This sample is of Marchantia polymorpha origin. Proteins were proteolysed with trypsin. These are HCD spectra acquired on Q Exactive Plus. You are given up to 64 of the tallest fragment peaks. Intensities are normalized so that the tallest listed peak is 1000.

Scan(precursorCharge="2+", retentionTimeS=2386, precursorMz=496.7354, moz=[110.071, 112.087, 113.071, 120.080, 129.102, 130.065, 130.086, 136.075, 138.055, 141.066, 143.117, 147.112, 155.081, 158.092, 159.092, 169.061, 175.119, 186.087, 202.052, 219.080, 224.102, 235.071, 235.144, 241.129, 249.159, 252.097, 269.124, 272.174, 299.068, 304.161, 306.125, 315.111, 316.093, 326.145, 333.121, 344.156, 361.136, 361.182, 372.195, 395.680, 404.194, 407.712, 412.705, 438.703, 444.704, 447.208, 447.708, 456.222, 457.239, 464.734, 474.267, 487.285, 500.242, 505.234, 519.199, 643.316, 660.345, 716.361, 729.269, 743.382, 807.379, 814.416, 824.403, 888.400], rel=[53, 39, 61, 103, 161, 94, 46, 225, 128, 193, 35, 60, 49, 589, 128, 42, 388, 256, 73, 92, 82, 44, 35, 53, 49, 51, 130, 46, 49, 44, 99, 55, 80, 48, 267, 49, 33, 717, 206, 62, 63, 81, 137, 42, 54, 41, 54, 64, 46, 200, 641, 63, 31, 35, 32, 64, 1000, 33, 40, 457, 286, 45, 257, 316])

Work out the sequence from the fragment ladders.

Since the precursor at m/z 496.7354 has charge 2+, its neutral mass is 991.456 Da.

y series (read from the C-terminus; start 19.018, water plus a proton):
y1 175.119: +156.101 = R
y2 304.161: +129.042 = E
y3 361.182: +57.021 = G
y4 474.267: +113.085 = L/I
y5 660.345: +186.078 = W
y6 807.379: +147.034 = M(+15.99)
What remains between the final y ion and the whole peptide (MH+)? 185.08 = possibly A + N, or G + Q (order not shown)

b ions in order from the N-terminus, measured from a proton (1.007):
b2 186.087: +185.080 = possibly A + N, or G + Q (order not shown)
b3 333.121: +147.034 = M(+15.99)
b4 519.199: +186.078 = W

From these steps alone: [185.080 Da]M[Oxidation]WLGER. Read L as L or I.

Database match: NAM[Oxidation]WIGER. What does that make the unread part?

185.080 Da is NA, whose residues add up to 185.080.
Its calculated mass is 991.455 Da, and the precursor gives 991.456.

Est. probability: 99%
Matched peaks:
  660.35 y5
  361.18 y3
  474.27 y4
  158.09 a2
  743.38 y6-CH4SO
  175.12 y1
  807.38 y6
  333.12 b3
  186.09 b2
  372.20 y6-CH4SO 2+
  464.73 precursor-CH4SO 2+
  269.12 b3-CH4SO
  159.09 immonium W
  219.08 internal-AM[Oxidation]
  316.09 b3-NH3
  643.32 y5-NH3
  404.19 y6 2+
  395.68 y6-NH3 2+
  315.11 b3-H2O
  344.16 y3-NH3
  457.24 y4-NH3
  814.42 y7-CH4SO
  304.16 y2
  169.06 b2-NH3
  447.21 internal-M[Oxidation]WI
  112.09 immonium R-NH3
  519.20 b4